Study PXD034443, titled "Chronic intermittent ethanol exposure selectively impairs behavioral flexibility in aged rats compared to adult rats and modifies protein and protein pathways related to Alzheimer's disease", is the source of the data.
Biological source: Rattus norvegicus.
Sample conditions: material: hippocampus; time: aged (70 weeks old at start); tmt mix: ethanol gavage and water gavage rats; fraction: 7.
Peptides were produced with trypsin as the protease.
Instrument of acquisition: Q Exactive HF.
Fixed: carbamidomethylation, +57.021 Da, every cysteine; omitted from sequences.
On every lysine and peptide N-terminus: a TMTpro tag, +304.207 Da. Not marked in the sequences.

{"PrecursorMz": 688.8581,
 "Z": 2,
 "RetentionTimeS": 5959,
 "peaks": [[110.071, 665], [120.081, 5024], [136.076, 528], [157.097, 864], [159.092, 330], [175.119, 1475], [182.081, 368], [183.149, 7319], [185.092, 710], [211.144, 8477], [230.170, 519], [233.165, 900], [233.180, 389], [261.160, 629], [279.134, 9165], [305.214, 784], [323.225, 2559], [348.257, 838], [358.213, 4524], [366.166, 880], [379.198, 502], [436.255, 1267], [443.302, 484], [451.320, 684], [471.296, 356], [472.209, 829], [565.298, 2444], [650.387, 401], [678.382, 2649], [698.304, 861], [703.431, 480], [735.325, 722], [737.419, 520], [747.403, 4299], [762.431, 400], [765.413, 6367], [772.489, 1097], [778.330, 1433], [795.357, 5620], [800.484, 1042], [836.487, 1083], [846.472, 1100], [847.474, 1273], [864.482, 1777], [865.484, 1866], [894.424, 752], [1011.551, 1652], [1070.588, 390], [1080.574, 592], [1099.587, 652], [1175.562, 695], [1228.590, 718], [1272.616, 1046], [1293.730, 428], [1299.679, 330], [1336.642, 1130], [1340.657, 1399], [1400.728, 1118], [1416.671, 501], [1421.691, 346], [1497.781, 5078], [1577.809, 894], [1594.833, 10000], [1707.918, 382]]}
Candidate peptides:
#1 MELSVFSPY (confidence 99%)
Mods: only the fixed ones | Monoisotopic mass: 1375.7018 Da | Precursor mass error: -0.1 ppm | Bonds covered: 8 of 8 | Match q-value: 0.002 | Protein match: Vacuolar protein sorting 13 homolog C (Vps13c, A0A8I5ZMR7) | Specificity: one end was not made by the enzyme | Order taken from the database: none
Peaks accounted for:
- 120.081: F immonium
- 136.076: Y immonium
- 182.081: y1
- 279.134: y2
- 305.214: whole tag
- 366.166: y3
- 436.255: b1
- 565.298: b2
- 650.387: a3
- 678.382: b3
- 737.419: a4
- 747.403: b4-H2O
- 765.413: b4
- 836.487: a5
- 846.472: b5-H2O
- 864.482: b5
- 865.484: b5 13C
- 1011.551: b6
- 1080.574: b7-H2O